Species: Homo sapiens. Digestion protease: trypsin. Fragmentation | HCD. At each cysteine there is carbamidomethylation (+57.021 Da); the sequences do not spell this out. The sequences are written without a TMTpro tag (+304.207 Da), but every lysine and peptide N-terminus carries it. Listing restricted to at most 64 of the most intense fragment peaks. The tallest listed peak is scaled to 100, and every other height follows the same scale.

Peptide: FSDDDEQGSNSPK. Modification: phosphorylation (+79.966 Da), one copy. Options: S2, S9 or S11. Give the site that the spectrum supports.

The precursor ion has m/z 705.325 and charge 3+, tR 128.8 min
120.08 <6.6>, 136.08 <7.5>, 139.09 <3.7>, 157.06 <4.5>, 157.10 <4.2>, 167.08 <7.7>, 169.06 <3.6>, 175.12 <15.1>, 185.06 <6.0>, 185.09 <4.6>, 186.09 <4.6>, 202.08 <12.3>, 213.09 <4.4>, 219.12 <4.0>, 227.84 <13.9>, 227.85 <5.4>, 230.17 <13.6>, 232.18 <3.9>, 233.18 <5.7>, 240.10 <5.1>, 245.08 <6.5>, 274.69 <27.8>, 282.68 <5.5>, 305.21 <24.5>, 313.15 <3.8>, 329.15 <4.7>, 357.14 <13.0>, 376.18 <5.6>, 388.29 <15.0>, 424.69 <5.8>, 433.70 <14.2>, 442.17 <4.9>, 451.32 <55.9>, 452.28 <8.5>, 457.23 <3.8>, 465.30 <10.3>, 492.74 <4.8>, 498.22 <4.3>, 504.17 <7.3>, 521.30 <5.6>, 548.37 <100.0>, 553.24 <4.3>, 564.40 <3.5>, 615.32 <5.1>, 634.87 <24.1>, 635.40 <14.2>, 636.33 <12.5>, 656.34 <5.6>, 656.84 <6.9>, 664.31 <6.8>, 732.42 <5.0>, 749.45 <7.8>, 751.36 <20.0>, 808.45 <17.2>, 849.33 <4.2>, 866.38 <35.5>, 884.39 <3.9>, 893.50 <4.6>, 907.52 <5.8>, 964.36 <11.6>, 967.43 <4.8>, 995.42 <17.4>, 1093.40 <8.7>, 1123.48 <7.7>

On the basis of y6 at 893.50, b5 at 964.36 and b6 at 1093.40, the site that fits is S2, not S9. Ion evidence (y3 at 635.40, b5 at 964.36 and b6 at 1093.40) fits S2, not S11. It is on S2, making the peptide FS(ph)DDDEQGSNSPK.

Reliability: 0.99
Annotated peaks: 120.08 -> immonium F, 157.10 -> int SP-CO, 167.08 -> int SP-H2O, 185.09 -> int SP, 186.09 -> int QG, 202.08 -> int SN, 245.08 -> int DE, 274.69 -> y2++, 305.21 -> intact tag, 451.32 -> y1, 452.28 -> b1, 521.30 -> b2-H3PO4, 548.37 -> y2, 635.40 -> y3, 636.33 -> b3-H3PO4, 732.42 -> y4-NH3, 749.45 -> y4, 751.36 -> b4-H3PO4, 849.33 -> b4, 866.38 -> b5-H3PO4, 893.50 -> y6, 964.36 -> b5, 995.42 -> b6-H3PO4, 1093.40 -> b6, 1123.48 -> b7-H3PO4